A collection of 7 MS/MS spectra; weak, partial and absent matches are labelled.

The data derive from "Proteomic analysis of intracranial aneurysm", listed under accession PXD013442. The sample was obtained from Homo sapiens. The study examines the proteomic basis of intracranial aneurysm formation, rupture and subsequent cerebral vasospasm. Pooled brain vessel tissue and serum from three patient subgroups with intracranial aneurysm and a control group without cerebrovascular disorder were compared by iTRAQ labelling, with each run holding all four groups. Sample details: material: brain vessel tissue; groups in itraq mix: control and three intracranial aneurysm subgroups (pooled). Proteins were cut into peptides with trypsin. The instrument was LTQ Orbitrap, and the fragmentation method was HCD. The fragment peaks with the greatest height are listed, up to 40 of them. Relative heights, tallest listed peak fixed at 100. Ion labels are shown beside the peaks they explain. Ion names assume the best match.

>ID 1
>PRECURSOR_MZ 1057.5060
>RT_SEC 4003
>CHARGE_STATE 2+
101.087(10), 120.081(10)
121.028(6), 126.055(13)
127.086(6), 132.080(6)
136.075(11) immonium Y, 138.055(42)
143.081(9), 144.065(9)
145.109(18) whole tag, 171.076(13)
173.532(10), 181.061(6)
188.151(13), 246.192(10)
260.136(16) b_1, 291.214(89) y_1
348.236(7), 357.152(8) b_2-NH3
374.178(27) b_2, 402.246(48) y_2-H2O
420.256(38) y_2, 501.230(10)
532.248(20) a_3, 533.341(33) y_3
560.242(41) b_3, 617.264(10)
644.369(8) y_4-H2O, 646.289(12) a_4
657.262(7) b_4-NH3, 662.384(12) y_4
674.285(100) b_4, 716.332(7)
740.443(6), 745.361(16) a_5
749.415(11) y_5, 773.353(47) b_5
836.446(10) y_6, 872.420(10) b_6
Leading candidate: (itraq4)-DNE(cam)NVVNEYSSELEK(itraq4) - 75%

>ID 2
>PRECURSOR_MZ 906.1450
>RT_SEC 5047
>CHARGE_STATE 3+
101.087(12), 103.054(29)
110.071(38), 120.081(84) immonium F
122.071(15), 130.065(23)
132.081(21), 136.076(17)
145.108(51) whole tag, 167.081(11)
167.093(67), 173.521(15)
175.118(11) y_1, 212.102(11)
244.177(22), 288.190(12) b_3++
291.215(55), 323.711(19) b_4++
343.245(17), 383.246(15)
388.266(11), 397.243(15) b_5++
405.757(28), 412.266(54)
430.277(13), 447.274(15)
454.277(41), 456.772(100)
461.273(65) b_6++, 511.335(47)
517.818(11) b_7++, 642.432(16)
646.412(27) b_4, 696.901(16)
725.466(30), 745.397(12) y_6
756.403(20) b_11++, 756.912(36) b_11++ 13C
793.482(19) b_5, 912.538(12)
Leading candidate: (itraq4)-K(itraq4)SAAFQIQSFDIVC(cam)SPVWTSR via the M+1 peak - 90%
Monoisotopic mass: 2714.4094 Da | Share of listed intensity explained: 34% | Backbone bonds with an ion: 8 of 20 | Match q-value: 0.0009 | Source protein: Collagen alpha-1(XII) chain (COL12A1, Q99715)

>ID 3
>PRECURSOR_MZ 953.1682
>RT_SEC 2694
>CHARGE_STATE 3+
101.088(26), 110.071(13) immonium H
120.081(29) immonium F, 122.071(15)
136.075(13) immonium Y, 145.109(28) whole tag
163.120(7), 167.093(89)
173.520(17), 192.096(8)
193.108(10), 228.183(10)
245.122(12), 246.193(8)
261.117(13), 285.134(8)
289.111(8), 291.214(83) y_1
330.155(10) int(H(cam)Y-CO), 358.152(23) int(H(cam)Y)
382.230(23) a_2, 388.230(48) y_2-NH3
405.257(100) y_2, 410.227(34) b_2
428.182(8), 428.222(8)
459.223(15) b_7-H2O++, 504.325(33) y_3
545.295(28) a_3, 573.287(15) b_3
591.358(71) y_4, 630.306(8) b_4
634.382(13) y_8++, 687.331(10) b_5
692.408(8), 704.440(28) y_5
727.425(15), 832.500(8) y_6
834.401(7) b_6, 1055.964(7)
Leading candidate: (itraq4)-AH(cam)YGGFTVQNEANK(itraq4)YQISVNK(itraq4) - 75%

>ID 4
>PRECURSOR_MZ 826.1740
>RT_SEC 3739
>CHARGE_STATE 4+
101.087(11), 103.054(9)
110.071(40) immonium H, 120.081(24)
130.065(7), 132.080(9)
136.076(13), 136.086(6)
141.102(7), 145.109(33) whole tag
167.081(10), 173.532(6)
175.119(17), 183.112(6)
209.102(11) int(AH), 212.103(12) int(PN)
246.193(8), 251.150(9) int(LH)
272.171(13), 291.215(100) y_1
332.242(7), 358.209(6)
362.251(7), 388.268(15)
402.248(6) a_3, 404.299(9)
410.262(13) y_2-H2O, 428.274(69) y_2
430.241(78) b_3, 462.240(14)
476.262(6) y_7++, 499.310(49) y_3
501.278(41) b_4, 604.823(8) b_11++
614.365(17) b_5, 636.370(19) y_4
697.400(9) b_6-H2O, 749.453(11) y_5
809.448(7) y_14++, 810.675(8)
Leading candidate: (itraq4)-VADALTN(deam)AVAHVDDM(ox)PNALSALSDLHAHK(itraq4) - 65%; else (itraq4)-VADALTN(deam)AVAHVDDMP(ox)NALSALSDLHAHK(itraq4) - 10%; else (itraq4)-VADALTNAVAHVDDM(ox)PNALSALSDLHAHK(itraq4) via the M+1 peak - 5%

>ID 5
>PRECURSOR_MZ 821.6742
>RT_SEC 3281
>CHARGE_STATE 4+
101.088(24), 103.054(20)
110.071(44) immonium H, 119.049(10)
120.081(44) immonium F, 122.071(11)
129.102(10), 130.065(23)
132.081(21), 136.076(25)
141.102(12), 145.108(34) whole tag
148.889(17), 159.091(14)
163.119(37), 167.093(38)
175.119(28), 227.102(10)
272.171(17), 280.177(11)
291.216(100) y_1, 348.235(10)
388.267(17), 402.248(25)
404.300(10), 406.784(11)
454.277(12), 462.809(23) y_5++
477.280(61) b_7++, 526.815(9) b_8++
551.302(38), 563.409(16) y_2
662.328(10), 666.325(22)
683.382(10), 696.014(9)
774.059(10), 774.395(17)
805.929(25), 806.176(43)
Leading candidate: (itraq4)-LVRPEVDVM(ox)C(cam)TAFH(cam)DNEETFLK(itraq4)K(itraq4) - 25%; else (itraq4)-LVRPEVDVM(ox)C(cam)TAFHDNEE(cam)TFLK(itraq4)K(itraq4) - 5%; else (itraq4)-LVRPEVDVM(ox)C(cam)TAFHDNE(cam)ETFLK(itraq4)K(itraq4) - 5%

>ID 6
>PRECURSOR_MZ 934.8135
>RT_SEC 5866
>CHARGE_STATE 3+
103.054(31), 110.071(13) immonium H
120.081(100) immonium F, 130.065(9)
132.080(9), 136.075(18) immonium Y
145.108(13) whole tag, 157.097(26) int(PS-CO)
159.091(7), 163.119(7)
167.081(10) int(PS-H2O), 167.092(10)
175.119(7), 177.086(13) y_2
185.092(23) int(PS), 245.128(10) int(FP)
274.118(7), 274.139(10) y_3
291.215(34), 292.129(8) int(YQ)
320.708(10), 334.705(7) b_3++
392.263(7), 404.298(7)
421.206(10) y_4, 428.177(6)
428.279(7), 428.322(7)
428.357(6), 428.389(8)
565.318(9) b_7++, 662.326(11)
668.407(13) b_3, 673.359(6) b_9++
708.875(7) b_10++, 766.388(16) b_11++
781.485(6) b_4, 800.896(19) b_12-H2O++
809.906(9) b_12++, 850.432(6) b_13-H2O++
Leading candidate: (itraq4)-K(itraq4)GH(cam)IYQGSEADSVFSGFLIFPSA - 40%

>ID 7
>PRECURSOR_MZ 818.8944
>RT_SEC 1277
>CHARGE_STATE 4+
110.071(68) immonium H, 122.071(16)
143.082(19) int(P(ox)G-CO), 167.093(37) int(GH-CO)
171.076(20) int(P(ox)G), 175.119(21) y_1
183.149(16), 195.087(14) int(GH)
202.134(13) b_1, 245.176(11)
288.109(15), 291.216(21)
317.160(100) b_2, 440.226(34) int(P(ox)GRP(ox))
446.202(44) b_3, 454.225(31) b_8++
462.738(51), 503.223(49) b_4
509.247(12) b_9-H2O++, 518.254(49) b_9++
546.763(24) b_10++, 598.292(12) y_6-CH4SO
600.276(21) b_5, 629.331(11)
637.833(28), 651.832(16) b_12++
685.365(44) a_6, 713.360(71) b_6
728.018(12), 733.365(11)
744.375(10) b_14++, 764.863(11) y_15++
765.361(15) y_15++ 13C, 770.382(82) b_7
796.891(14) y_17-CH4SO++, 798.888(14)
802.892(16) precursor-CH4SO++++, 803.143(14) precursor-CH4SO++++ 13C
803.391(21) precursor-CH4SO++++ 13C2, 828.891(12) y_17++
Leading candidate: (itraq4)-GDEGPIGHQGPIGQEGAP(ox)GRP(ox)GSP(ox)GLP(ox)GM(ox)P(ox)GR - 35%